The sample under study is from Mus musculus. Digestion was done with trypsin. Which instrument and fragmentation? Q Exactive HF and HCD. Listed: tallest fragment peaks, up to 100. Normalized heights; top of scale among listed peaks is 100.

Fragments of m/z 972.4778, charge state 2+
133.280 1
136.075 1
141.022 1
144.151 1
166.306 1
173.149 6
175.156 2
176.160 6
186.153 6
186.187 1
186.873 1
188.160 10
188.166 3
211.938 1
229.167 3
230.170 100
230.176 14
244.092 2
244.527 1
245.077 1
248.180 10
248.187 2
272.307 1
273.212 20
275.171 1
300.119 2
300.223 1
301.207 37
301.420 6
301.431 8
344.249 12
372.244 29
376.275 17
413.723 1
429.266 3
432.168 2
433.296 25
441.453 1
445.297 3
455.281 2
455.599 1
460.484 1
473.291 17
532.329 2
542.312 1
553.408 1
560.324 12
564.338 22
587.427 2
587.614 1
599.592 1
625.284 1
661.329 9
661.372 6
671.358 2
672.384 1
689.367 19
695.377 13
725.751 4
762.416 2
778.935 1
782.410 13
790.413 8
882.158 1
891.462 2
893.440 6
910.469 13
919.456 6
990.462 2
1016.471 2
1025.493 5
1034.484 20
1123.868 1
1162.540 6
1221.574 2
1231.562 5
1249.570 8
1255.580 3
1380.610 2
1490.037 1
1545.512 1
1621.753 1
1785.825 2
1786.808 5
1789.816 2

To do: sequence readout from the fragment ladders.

The precursor at m/z 972.4778 with charge 2+ has a neutral mass of 1942.941 Da.

y series, C-terminal residue first, counted from water plus a proton (19.018):
y1 376.275: +357.257 = K(+229.16)
y2 433.296: +57.021 = G
y3 564.338: +131.042 = M
y4 695.377: +131.039 = M
y5 782.410: +87.033 = S
y6 910.469: +128.059 = Q
y7 1025.493: +115.024 = D
y9 1255.580: +230.087 = perhaps E + T (order unknown)
Last y ion to MH+: 688.37 = residues left unassigned

b series, reading in from the N-terminus, initial value a proton (1.007):
b1 301.207: +300.200 = A with the terminal +229.16
b2 372.244: +71.037 = A
b3 473.291: +101.047 = T
b4 560.324: +87.033 = S
b5 689.367: +129.043 = E
b6 790.413: +101.046 = T
b7 919.456: +129.043 = E
b8 1034.484: +115.028 = D
b9 1162.540: +128.056 = Q
b10 1249.570: +87.030 = S
b11 1380.610: +131.040 = M
Step from the last b ion to MH+ less water: 545.33 = residues left unassigned

Spectrum assigned to (+229.16)-AATSETEDQSMMGK(+229.16) (calc. 1942.938 Da).

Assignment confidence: 99%
Fragment ions:
376.275,y1
433.296,y2
564.338,y3
695.377,y4
782.410,y5
910.469,y6
1025.493,y7
1255.580,y9
301.207,b1
372.244,b2
473.291,b3
560.324,b4
689.367,b5
790.413,b6
919.456,b7
1034.484,b8
1162.540,b9
1249.570,b10
1380.610,b11
893.440,y6-NH3
455.281,b3-H2O
542.312,b4-H2O
671.358,b5-H2O
1016.471,b8-H2O
1231.562,b10-H2O
273.212,a1
344.249,a2
445.297,a3
532.329,a4
661.372,a5
762.416,a6
891.462,a7
1221.574,a10
244.092,DQ internal
245.077,ED internal
230.170,tag ion